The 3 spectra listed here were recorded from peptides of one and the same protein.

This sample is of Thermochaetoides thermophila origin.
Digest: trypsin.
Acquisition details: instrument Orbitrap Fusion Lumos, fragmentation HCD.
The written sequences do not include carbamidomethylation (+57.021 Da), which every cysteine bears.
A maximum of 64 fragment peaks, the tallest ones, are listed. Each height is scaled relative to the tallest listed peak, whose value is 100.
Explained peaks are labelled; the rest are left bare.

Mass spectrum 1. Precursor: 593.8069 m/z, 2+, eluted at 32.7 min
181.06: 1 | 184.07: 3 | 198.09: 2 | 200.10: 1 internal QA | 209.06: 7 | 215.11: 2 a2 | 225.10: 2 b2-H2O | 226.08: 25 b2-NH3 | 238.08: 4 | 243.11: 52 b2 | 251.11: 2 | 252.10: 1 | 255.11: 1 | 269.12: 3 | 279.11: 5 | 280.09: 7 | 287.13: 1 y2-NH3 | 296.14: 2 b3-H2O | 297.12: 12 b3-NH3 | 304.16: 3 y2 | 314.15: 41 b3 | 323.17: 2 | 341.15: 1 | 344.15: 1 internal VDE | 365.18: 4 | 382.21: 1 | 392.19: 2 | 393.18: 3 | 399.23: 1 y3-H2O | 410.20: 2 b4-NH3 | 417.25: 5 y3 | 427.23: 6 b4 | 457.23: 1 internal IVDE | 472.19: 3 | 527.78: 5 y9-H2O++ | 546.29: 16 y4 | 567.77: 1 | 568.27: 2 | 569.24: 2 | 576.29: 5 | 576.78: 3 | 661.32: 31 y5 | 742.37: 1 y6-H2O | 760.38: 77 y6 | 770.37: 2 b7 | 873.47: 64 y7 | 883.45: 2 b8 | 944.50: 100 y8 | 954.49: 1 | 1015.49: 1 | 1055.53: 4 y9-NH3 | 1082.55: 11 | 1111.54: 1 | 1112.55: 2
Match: NQAIVDEIER [firm, 99%]

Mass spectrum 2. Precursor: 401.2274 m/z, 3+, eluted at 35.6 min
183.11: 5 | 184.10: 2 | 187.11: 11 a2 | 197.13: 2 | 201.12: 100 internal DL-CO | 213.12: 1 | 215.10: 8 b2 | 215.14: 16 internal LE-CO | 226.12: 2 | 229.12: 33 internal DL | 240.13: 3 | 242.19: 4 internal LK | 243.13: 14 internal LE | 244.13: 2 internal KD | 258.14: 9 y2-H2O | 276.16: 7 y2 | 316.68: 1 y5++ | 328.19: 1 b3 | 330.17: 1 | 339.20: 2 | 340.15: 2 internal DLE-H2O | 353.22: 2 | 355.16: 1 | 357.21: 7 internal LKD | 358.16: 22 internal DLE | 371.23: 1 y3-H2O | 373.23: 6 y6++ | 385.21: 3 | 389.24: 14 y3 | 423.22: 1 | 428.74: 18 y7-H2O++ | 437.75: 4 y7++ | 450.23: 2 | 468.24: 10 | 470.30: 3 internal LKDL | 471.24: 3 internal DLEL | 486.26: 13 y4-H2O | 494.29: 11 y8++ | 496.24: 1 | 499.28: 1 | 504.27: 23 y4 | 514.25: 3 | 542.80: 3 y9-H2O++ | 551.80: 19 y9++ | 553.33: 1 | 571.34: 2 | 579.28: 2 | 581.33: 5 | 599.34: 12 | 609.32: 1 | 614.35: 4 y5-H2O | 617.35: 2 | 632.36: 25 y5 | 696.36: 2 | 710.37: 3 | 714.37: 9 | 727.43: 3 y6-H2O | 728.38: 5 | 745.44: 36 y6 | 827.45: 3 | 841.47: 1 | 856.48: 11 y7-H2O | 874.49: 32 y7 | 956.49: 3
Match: VDLELKDLEK [firm, 99%]

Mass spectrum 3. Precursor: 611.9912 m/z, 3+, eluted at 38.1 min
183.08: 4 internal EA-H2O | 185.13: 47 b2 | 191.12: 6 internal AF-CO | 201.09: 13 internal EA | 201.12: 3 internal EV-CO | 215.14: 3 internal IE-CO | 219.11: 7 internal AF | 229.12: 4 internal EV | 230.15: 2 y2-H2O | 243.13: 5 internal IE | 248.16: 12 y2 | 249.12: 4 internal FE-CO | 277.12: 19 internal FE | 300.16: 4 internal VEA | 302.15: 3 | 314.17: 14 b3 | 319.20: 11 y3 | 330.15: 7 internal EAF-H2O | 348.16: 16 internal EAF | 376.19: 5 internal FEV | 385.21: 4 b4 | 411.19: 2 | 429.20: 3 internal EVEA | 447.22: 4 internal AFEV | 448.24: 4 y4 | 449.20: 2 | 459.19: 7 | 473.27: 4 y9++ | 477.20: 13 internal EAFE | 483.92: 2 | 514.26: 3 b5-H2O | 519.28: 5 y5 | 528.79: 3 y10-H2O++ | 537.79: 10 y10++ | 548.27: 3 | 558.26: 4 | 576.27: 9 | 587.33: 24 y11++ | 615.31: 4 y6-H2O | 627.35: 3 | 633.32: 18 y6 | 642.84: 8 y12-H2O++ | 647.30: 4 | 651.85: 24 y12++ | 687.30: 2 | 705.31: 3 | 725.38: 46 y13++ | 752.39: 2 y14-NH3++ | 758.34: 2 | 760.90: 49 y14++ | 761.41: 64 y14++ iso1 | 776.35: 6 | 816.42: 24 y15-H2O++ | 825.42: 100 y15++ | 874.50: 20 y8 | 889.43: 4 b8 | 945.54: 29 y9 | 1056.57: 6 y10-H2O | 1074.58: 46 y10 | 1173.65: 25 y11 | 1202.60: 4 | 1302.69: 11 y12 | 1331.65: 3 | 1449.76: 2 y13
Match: AIEAFEVEAIKNAEATK [firm, 99%]

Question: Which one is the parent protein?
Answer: ATP synthase subunit d, mitochondrial (CTHT_0014470, G0S1Q8, Chaetomium thermophilum).

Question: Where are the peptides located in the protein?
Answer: NQAIVDEIER (64-73), AIEAFEVEAIKNAEATK (91-107), VDLELKDLEK (110-119).

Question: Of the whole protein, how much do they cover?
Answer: The peptides cover 37 of the 173 residues, i.e. 21%.